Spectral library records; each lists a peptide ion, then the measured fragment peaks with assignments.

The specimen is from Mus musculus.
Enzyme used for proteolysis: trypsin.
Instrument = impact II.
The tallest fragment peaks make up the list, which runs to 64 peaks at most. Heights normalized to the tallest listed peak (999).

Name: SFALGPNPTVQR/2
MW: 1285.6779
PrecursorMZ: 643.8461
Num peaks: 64
181.102 59
207.111 358 a2
221.127 66
235.110 125 b2
245.181 87
261.146 53
286.153 107 y2-NH3
293.154 54
293.967 52
300.687 183
304.163 77
306.145 263 b3
308.033 112
311.089 66
332.205 67
335.715 66
340.677 75
346.980 72
357.255 76
358.193 54
402.236 63
420.597 59
427.235 43
433.247 61
442.298 88
446.278 63
446.627 51
458.296 664
459.255 61
460.309 129
461.593 99
471.189 82
474.281 51
476.253 135 b5
476.303 827
478.308 82
491.777 81
497.290 45
502.784 104
566.834 63
589.344 42
590.326 58
596.329 113
597.361 42
600.336 110 y5
607.336 159
610.785 90
625.196 39
625.354 624
627.679 72
633.280 75
662.284 77
714.390 98 y6
741.329 42
811.442 295 y7
835.410 44
856.421 57
868.466 999 y8
933.479 46
981.564 226 y9
1043.490 51
1088.606 47
1099.469 54
1174.584 53
Match confidence: 99%

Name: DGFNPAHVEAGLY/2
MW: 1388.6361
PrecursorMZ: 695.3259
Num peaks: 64
182.082 738 y1
261.159 326
275.166 415
288.191 353
299.860 326
301.155 299
306.167 328
320.125 353 b3
343.044 91
349.168 260
356.192 227
374.245 163
379.267 363
421.148 149
431.200 639
433.982 256
435.040 224
445.663 390
462.266 242
465.212 202
470.641 390
470.717 247
499.306 220
506.315 188
514.207 385
516.185 283
532.215 165
548.263 278
579.321 184
590.801 306
601.345 170
601.375 113
668.262 188
676.358 285
680.290 279
693.207 233
739.313 457 b7
741.329 217
775.416 396
817.358 294
821.370 158 b8-NH3
838.225 170
838.409 161
839.374 335
856.282 124
885.451 414
890.411 283
923.435 132
950.387 222 b9-NH3
953.423 174
956.487 131 y9
963.434 328
1038.476 238 b10
1071.518 195
1095.085 362
1095.485 999 b11
1095.550 172
1097.543 156
1098.743 204
1164.523 331
1199.440 247
1202.474 202
1208.580 403 b12
1208.772 93
Match confidence: 98%